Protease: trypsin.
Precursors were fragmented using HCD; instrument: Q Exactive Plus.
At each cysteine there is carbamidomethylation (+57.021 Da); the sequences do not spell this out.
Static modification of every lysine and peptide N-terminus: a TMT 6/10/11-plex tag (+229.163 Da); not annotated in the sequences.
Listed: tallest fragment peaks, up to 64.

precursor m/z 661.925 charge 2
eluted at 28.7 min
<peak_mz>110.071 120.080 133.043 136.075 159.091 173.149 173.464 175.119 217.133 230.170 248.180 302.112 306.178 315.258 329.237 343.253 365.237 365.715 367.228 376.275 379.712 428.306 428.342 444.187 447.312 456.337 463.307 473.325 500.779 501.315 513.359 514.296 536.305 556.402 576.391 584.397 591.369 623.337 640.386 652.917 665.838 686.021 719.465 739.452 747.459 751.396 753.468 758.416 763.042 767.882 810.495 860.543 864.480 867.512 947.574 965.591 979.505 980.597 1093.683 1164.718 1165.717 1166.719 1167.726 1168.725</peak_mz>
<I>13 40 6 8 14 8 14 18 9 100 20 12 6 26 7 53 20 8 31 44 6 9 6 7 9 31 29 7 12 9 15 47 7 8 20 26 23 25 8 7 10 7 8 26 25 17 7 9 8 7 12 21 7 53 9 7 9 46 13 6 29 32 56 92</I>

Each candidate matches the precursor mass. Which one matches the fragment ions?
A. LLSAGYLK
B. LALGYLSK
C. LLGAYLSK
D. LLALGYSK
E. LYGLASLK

Option C. Looking at matched b and y ions, we get 6 for A, 10 for B, 14 for C, 8 for D and 6 for E.

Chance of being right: 0.99
Peaks accounted for:
m/z 136.075: imm(Y)
m/z 230.170: tag ion
m/z 315.258: a1
m/z 343.253: b1
m/z 376.275: y1
m/z 428.342: a2
m/z 456.337: b2
m/z 463.307: y2
m/z 513.359: b3
m/z 556.402: a4
m/z 576.391: y3
m/z 584.397: b4
m/z 652.917: prec-H2O++
m/z 719.465: a5
m/z 739.452: y4
m/z 747.459: b5
m/z 810.495: y5
m/z 860.543: b6
m/z 867.512: y6
m/z 947.574: b7
m/z 980.597: y7